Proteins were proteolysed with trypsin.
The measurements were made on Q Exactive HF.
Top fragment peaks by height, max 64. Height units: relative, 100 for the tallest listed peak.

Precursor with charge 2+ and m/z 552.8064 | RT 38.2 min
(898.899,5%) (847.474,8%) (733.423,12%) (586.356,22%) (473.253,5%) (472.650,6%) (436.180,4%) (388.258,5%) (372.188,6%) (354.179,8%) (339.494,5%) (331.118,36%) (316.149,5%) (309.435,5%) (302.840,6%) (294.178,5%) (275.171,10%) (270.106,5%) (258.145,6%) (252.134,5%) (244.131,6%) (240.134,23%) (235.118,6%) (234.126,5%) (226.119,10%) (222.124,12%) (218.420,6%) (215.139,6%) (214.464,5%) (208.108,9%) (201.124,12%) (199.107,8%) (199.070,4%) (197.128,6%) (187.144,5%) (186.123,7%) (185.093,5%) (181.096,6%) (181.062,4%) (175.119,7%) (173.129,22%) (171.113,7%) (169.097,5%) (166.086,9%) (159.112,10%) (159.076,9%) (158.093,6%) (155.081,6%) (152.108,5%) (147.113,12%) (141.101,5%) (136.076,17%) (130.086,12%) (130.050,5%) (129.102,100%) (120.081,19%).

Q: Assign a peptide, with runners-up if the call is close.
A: EKNFPTLGAK
Reliability: 99%

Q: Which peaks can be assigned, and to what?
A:
147.113	y_1
275.171	y_3
388.258	y_4
586.356	y_6
733.423	y_7
847.474	y_8
258.145	b_2
372.188	b_3
129.102	y_1-18
130.086	y_1-17
201.124	y_2-17
240.134	b_2-18
354.179	b_3-18
120.081	F immonium

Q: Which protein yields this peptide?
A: Uncharacterized protein C16A3.08c (Aud_003385, A0A8E0QPE2, Aspergillus udagawae), residues 294 to 303; it is shared, with other genes numbering 3.

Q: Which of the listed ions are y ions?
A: y1, y3, y4, y6, y7 and y8.

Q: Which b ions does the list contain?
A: b2 and b3.